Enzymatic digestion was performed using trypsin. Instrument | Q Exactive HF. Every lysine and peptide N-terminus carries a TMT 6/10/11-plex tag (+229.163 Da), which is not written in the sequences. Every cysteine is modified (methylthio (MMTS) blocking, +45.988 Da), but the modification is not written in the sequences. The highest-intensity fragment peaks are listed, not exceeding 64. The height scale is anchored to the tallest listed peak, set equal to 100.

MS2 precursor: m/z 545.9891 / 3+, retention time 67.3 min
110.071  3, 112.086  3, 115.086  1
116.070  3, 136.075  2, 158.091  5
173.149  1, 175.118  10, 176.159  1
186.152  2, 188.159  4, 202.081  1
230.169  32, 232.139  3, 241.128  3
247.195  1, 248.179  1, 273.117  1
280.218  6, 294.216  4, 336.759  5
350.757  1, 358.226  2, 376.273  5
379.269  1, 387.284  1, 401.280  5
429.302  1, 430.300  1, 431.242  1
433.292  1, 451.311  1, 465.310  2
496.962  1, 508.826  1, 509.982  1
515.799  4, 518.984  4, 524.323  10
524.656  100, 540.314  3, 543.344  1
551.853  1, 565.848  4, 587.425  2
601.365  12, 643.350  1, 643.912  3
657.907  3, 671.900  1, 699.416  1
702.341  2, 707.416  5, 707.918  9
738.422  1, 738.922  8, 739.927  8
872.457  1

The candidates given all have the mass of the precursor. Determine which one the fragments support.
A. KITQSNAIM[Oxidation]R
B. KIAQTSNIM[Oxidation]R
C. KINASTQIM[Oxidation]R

A. Matched fragment ions of the b and y series: 10 for A, 6 for B and 6 for C.

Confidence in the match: 0.99
Matched peaks:
ion	m/z
immonium R-NH3	112.09
y1-NH3	158.09
y1	175.12
whole tag	230.17
b1^2	294.22
b2^2	350.76
b3^2	401.28
b4^2	465.31
b5^2	508.83
p-CH4SO^3	524.66
p-NH3^3	540.31
b6^2	565.85
b1	587.43
b7^2	601.37
y6-CH4SO	643.35
b8^2	657.91
y8-CH4SO	872.46